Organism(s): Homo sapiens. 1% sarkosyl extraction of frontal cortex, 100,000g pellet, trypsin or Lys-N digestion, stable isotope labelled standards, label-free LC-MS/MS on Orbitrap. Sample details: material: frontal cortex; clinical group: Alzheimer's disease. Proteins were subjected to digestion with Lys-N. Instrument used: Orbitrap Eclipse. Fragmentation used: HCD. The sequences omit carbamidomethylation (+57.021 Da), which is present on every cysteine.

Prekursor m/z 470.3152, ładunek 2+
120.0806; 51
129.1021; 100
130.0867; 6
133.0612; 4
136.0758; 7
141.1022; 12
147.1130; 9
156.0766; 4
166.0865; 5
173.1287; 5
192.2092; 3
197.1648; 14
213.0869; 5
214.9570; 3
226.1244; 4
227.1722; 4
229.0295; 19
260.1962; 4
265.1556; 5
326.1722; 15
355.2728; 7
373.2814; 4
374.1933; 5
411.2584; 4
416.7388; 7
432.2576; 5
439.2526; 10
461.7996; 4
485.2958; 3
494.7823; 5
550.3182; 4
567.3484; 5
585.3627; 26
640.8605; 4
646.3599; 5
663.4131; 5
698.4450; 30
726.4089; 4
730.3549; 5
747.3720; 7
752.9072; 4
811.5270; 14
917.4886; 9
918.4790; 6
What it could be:
1. KILPDILK (confident)
Modified residues: none; Elemental formula: C45H82N10O11; Calculated mass: 938.6165 Da; Matched intensity: 53%; Protein: Cystathionine beta-synthase (CBS, P35520); Location: 75-82; Protein's organism: Homo sapiens; Order not fixed by the main ion series: P4-D5
Peaks accounted for: y1-H2O = 129.1021; y1-NH3 = 130.0867; y1 = 147.1130; y2 = 260.1962; LPD internal = 326.1722; b3 = 355.2728; y3 = 373.2814; ILPD internal = 439.2526; parent-NH3++ = 461.7996; b5-NH3 = 550.3182; b5 = 567.3484; y5 = 585.3627; b6-NH3 = 663.4131; y6 = 698.4450; y7 = 811.5270